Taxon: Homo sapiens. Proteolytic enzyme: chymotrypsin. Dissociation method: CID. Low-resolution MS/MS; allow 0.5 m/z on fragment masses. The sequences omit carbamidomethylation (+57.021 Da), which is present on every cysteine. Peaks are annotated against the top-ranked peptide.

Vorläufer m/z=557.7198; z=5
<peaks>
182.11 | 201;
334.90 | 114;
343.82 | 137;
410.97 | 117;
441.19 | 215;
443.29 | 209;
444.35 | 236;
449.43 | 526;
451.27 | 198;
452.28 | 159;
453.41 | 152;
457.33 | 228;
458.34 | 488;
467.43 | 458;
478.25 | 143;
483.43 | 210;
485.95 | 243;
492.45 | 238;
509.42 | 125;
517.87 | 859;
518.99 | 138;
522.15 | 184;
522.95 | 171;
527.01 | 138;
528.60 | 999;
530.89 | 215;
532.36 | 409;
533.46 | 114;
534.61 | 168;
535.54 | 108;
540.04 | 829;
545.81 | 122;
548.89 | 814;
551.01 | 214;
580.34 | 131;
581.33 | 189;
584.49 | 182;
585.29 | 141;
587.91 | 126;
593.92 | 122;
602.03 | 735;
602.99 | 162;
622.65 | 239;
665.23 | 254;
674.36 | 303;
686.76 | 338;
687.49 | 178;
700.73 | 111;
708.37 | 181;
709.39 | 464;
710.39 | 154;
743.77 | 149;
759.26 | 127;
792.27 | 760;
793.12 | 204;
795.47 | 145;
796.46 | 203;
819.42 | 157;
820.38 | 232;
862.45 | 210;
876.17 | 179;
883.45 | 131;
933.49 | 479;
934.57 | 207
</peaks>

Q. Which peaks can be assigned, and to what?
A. y4 457.33 | y6^2+ +TK 343.82 | y12^3+ 458.34 | y13^2+ +I 743.77 | y14^2+ +P 792.27 | y14^3+ 528.60 | y16^2+ +PA 876.17 | b8^2+ 444.35 | b9^2+ +F 517.87 | b11^2+ +PA 602.03 | b17-H2O^2+ 933.49 | y12^2+ or y6 686.76

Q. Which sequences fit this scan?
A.
  KCRVNSAAFPAPIEKTISKTKGRPK, probability 99%

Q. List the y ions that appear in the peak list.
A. y4, y6, y12, y13, y14 and y16.

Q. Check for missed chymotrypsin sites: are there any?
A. Missed cleavages: none.